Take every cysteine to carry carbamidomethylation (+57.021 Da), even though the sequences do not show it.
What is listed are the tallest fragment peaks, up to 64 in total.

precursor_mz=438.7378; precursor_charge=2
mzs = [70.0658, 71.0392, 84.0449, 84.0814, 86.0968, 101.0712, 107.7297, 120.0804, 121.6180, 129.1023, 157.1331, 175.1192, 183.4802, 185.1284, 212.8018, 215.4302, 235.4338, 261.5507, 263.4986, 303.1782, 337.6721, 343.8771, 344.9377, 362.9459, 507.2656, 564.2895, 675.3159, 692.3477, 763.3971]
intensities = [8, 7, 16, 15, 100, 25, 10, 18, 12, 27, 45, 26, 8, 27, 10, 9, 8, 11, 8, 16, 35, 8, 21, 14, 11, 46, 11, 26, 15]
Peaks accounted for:
y1 +R: 175.1192
y2 +Q: 303.1782
y4 +GF: 507.2656
y5 +G: 564.2895
y6 +Q: 692.3477
b2 +LA: 185.1284
y6-NH3: 675.3159
a2: 157.1331
imm(Q-NH3): 84.0449
imm(L/I): 86.0968
imm(Q): 101.0712
imm(F): 120.0804
Ranking:
1. LAQGGFQR, 99%
Modified residues: none
Chemical formula: C38H61N13O11
Bond coverage: 5 of 7
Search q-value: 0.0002
Source protein: Uncharacterized protein (ASPBRDRAFT_41242, A0A1L9UPA3)
Protein's organism: Aspergillus brasiliensis

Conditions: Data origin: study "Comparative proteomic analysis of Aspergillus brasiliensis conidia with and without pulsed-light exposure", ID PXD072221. The analysed material came from Aspergillus brasiliensis CBS 101740. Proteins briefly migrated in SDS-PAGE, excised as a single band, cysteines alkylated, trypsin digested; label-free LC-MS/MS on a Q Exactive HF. Experimental condition: strain: CBS 101740; material: conidia; treatment: pulsed light; dose: 1.24 J/cm2. The sample was digested using trypsin. For these measurements the instrument was Q Exactive HF.